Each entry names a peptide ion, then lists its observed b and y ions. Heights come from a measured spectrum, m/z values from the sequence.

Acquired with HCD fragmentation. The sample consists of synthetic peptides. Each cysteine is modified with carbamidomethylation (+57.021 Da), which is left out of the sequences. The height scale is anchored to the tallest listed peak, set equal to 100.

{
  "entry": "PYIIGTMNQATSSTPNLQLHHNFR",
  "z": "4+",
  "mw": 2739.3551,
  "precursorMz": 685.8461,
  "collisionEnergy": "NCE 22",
  "ms2": {"261.123": [13, "b2"],"374.207": [23, "b3"],"425.895": [2, "y10^3"],"487.292": [22, "b4"],"544.313": [3, "b5"],"551.281": [8, "y14^3"],"573.289": [2, "y4"],"617.647": [2, "y16^3"],"638.339": [36, "y10^2"],"645.361": [13, "b6"],"655.661": [6, "y17^3"],"688.863": [16, "y11^2"],"732.379": [40, "y12^2"],"752.031": [3, "y20^3"],"775.895": [53, "y13^2"],"776.401": [52, "b7"],"789.726": [4, "y21^3"],"823.432": [5, "y6"],"826.419": [100, "y14^2"],"827.420": [36, "y22^3"],"861.937": [39, "y15^2"],"890.444": [5, "b8"],"925.966": [6, "y16^2"],"1018.503": [5, "b9"],"1089.540": [5, "b10"]}
}

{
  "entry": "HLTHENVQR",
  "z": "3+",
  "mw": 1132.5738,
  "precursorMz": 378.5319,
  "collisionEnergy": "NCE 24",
  "ms2": {"175.119": [53, "y1"],"245.132": [100, "b4^2"],"251.150": [30, "b2"],"303.178": [40, "y2"],"309.653": [63, "b5^2"],"366.675": [53, "b6^2"],"391.699": [74, "y6^2"],"402.246": [51, "y3"],"442.223": [47, "y7^2"],"489.257": [50, "b4"],"498.765": [34, "y8^2"],"516.289": [94, "y4"],"645.331": [84, "y5"]}
}

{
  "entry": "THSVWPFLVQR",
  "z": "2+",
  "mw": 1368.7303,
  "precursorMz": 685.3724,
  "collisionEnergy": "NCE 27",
  "ms2": {"175.119": [3, "y1"],"239.114": [92, "b2"],"303.178": [3, "y2"],"326.146": [23, "b3"],"402.246": [4, "y3"],"425.214": [22, "b4"],"515.330": [1, "y4"],"611.294": [21, "b5"],"634.849": [18, "y10^2"],"662.398": [2, "y5"],"759.451": [82, "y6"],"945.531": [60, "y7"],"968.499": [2, "b8"],"1044.599": [30, "y8"],"1067.567": [2, "b9"],"1131.631": [100, "y9"],"1195.626": [1, "b10"]}
}

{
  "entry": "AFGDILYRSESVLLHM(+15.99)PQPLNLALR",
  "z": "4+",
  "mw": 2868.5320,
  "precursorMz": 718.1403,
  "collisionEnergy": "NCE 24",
  "ms2": {"219.113": [23, "b2"],"276.134": [4, "b3"],"359.240": [2, "y3"],"391.161": [7, "b4"],"398.756": [4, "y7^2"],"468.751": [1, "b8^2"],"472.324": [1, "y4"],"504.245": [4, "b5"],"511.311": [3, "y9^2"],"576.788": [2, "b10^2"],"584.829": [2, "y10^2"],"586.367": [8, "y5"],"616.982": [1, "b16^3"],"617.329": [4, "b6"],"620.304": [1, "b11^2"],"653.358": [4, "y11^2"],"669.838": [1, "b12^2"],"692.019": [4, "b18^3"],"697.389": [3, "y18^3"],"709.900": [5, "y12^2"],"724.370": [1, "b19^3"],"726.380": [1, "b13^2"],"751.744": [10, "y19^3"],"766.443": [6, "y13^2"],"780.393": [1, "b7"],"789.439": [22, "y20^3"],"796.504": [13, "y7"],"827.133": [10, "y21^3"],"851.452": [1, "b15^2"],"859.493": [7, "y15^2"],"865.476": [8, "y22^3"],"884.483": [100, "y23^3"],"924.969": [1, "b16^2"],"933.506": [6, "y24^3"],"967.530": [2, "y17^2"],"1021.615": [7, "y9"],"1037.525": [5, "b18^2"],"1168.651": [1, "y10"],"1338.669": [1, "b12"]}
}

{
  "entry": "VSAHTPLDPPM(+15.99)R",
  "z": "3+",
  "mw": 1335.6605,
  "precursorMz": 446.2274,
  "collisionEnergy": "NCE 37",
  "ms2": {"175.119": [22, "y1"],"187.108": [6, "b2"],"198.106": [1, "b4^2"],"210.107": [6, "y3^2"],"248.629": [1, "b5^2"],"258.634": [28, "y4^2"],"316.147": [1, "y5^2"],"322.154": [3, "y2"],"395.204": [12, "b4"],"419.207": [47, "y3"],"421.215": [2, "y7^2"],"496.251": [22, "b5"],"516.260": [100, "y4"],"593.304": [3, "b6"],"631.287": [2, "y5"],"706.388": [3, "b7"],"821.415": [3, "b8"],"841.424": [3, "y7"],"942.471": [1, "y8"]}
}

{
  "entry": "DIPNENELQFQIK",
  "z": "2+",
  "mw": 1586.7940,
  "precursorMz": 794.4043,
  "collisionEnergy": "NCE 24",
  "ms2": {"147.113": [1, "y1"],"229.118": [1, "b2"],"260.197": [1, "y2"],"326.171": [1, "b3"],"388.255": [1, "y3"],"440.214": [1, "b4"],"535.324": [3, "y4"],"569.257": [1, "b5"],"631.822": [1, "y10^2"],"663.382": [2, "y5"],"680.349": [100, "y11^2"],"683.299": [1, "b6"],"736.891": [1, "y12^2"],"776.466": [2, "y6"],"812.342": [1, "b7"],"905.509": [1, "y7"],"925.426": [1, "b8"],"1019.552": [3, "y8"],"1053.485": [1, "b9"],"1148.595": [2, "y9"],"1200.553": [1, "b10"],"1262.638": [2, "y10"],"1328.612": [1, "b11"],"1359.690": [4, "y11"],"1441.696": [1, "b12"]}
}

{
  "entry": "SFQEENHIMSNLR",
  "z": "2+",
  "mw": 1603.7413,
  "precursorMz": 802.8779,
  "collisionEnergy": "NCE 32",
  "ms2": {"175.119": [25, "y1"],"235.108": [24, "b2"],"288.203": [8, "y2"],"363.166": [17, "b3"],"402.246": [10, "y3"],"435.734": [10, "y7^2"],"489.278": [46, "y4"],"492.209": [13, "b4"],"492.756": [9, "y8^2"],"557.277": [7, "y9^2"],"620.318": [100, "y5"],"621.798": [15, "y10^2"],"685.828": [20, "y11^2"],"733.403": [71, "y6"],"735.294": [3, "b6"],"759.362": [15, "y12^2"],"870.461": [59, "y7"],"872.353": [28, "b7"],"984.504": [56, "y8"],"985.437": [18, "b8"],"1113.547": [46, "y9"],"1116.478": [6, "b9"],"1203.510": [1, "b10"],"1242.590": [55, "y10"],"1317.553": [4, "b11"],"1370.648": [18, "y11"],"1430.637": [4, "b12"]}
}

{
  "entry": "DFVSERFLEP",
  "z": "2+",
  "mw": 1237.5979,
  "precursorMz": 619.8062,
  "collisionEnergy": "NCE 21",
  "ms2": {"116.071": [90, "y1"],"245.113": [11, "y2"],"263.103": [29, "b2"],"362.171": [15, "b3"],"441.211": [3, "b7^2"],"449.203": [2, "b4"],"488.759": [6, "y8^2"],"497.753": [6, "b8^2"],"562.275": [34, "b9^2"],"661.367": [3, "y5"],"734.347": [3, "b6"],"790.409": [4, "y6"],"877.441": [34, "y7"],"881.415": [5, "b7"],"976.510": [14, "y8"],"994.499": [37, "b8"],"1123.542": [100, "b9"]}
}

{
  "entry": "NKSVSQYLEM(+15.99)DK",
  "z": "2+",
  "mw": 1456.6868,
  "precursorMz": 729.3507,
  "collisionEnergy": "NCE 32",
  "ms2": {"147.113": [15, "y1"],"243.145": [73, "b2"],"262.140": [20, "y2"],"330.177": [45, "b3"],"409.175": [40, "y3"],"429.246": [26, "b4"],"516.278": [6, "b5"],"538.218": [32, "y4"],"644.336": [7, "b6"],"651.302": [28, "y5"],"672.329": [25, "y11^2"],"807.400": [9, "b7"],"814.365": [33, "y6"],"920.484": [7, "b8"],"942.424": [12, "y7"],"1029.456": [82, "y8"],"1049.526": [5, "b9"],"1128.524": [43, "y9"],"1215.556": [100, "y10"],"1311.589": [2, "b11"]}
}

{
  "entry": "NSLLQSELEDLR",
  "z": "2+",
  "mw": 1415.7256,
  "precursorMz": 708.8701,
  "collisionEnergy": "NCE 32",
  "ms2": {"175.119": [14, "y1"],"202.082": [42, "b2"],"288.203": [33, "y2"],"315.166": [100, "b3"],"403.230": [13, "y3"],"428.250": [14, "b4"],"495.249": [2, "y8^2"],"532.273": [15, "y4"],"556.309": [2, "b5"],"643.341": [2, "b6"],"645.357": [26, "y5"],"774.399": [22, "y6"],"861.431": [93, "y7"],"989.490": [83, "y8"],"1102.574": [78, "y9"],"1215.658": [13, "y10"],"1302.690": [1, "y11"]}
}

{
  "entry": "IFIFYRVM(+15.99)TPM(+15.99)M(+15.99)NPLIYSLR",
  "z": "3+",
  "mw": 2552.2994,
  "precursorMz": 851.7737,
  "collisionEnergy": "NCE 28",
  "ms2": {"175.119": [13, "y1"],"261.160": [100, "b2"],"374.244": [24, "b3"],"375.235": [20, "y3"],"431.263": [12, "y7^2"],"538.298": [29, "y4"],"651.382": [14, "y5"],"683.846": [46, "y11^2"],"734.370": [12, "y12^2"],"840.477": [8, "b6"],"861.519": [59, "y7"],"939.545": [9, "b7"],"975.562": [17, "y8"],"1017.004": [24, "y16^2"],"1086.580": [10, "b8"],"1090.539": [47, "y17^2"],"1147.081": [52, "y18^2"],"1187.628": [32, "b9"],"1220.615": [17, "y19^2"]}
}

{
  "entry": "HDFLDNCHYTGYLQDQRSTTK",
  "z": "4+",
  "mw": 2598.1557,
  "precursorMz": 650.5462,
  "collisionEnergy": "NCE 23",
  "ms2": {"147.113": [15, "y1"],"248.160": [5, "y2"],"253.093": [45, "b2"],"360.704": [100, "y6^2"],"400.162": [6, "b3"],"436.240": [3, "y4"],"451.677": [3, "b7^2"],"482.246": [5, "y8^2"],"513.246": [5, "b4"],"520.206": [37, "b8^2"],"566.613": [17, "y14^3"],"601.738": [33, "b9^2"],"619.956": [8, "y15^3"],"628.273": [39, "b5"],"648.831": [17, "y11^2"],"652.262": [16, "b10^2"],"657.971": [82, "y16^3"],"680.772": [7, "b11^2"],"696.313": [6, "y17^3"],"699.355": [53, "y12^2"],"721.982": [3, "b17^3"],"734.008": [19, "y18^3"],"762.304": [14, "b12^2"],"780.886": [38, "y13^2"],"783.031": [45, "y19^3"],"784.675": [5, "b19^3"],"818.357": [16, "b20^3"],"818.846": [8, "b13^2"],"821.373": [51, "y20^3"],"849.416": [13, "y14^2"],"902.346": [8, "b7"],"940.389": [33, "b15^2"],"986.453": [3, "y16^2"]}
}